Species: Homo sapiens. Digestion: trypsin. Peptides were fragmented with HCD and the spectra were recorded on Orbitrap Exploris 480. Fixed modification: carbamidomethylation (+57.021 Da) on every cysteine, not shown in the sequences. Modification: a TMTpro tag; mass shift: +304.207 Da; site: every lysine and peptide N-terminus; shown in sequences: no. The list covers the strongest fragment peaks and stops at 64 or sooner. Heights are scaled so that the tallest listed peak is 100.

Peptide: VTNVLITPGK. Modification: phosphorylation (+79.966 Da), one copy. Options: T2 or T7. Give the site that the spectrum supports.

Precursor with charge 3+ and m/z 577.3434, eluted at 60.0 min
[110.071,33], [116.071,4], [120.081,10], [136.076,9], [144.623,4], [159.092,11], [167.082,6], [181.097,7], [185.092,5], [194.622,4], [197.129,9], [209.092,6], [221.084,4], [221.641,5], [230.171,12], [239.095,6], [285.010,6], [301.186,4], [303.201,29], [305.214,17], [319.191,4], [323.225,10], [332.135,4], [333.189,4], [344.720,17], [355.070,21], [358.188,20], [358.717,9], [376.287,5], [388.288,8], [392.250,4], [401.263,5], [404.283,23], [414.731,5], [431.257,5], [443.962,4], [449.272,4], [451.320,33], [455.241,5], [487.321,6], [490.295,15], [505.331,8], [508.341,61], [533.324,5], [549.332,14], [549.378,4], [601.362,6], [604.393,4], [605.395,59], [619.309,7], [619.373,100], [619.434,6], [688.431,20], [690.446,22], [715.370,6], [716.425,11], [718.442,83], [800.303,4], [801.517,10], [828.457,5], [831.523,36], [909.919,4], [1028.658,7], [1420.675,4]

The modification is located at T7, i.e. VTNVLIT[+79.9663]PGK. Fits T7, not T2: b3 at 619.373, b4 at 718.442 and b5 at 831.523.

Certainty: very high, 99%
Fragment ions: 303.201 y3++; 305.214 cleaved tag; 344.720 y4-H3PO4++; 376.287 a1; 401.263 y5-H3PO4++; 404.283 b1; 451.320 y1; 487.321 b2-H2O; 505.331 b2; 508.341 y2; 601.362 b3-H2O; 605.395 y3; 619.373 b3; 688.431 y4-H3PO4; 690.446 a4; 718.442 b4; 801.517 y5-H3PO4; 831.523 b5